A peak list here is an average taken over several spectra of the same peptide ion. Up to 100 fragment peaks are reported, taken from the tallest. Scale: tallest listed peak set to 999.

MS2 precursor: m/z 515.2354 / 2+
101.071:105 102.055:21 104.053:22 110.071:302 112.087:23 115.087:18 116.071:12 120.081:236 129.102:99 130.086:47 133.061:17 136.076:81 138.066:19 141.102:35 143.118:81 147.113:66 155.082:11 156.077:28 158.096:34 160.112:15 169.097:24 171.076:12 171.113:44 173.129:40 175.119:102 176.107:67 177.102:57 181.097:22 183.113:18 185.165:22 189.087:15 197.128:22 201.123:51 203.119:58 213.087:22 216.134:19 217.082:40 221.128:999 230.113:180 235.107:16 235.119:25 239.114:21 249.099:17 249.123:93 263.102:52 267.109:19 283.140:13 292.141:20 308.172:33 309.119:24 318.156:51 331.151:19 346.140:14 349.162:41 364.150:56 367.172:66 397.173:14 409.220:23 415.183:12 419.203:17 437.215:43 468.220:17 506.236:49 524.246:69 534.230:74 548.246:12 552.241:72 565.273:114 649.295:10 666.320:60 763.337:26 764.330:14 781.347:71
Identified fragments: [(110.071, "imm. H"), (120.081, "imm. F"), (133.061, "y1"), (189.087, "DT-CO internal"), (213.087, "y2-NH3"), (217.082, "DT internal"), (221.128, "a2"), (230.113, "y2"), (235.107, "FD-CO internal"), (235.119, "HP internal"), (239.114, "TH internal"), (249.123, "b2"), (263.102, "FD internal"), (283.140, "y5++"), (346.140, "b3-H2O"), (349.162, "y3-H2O"), (364.150, "b3"), (367.172, "y3"), (415.183, "DTPT internal"), (437.215, "TPTH internal"), (468.220, "y4"), (548.246, "y5-NH3"), (565.273, "y5"), (649.295, "y6-NH3"), (666.320, "y6"), (763.337, "y7-H2O"), (764.330, "y7-H2O isotope"), (781.347, "y7")]
Proposed sequence: TFDTPTHPN 0.99
Mods: none | Elemental formula: C45H64N12O16 | Calculated mass: 1028.4563 Da

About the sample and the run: The sample analysed here came from Escherichia coli. The method of fragmentation was HCD.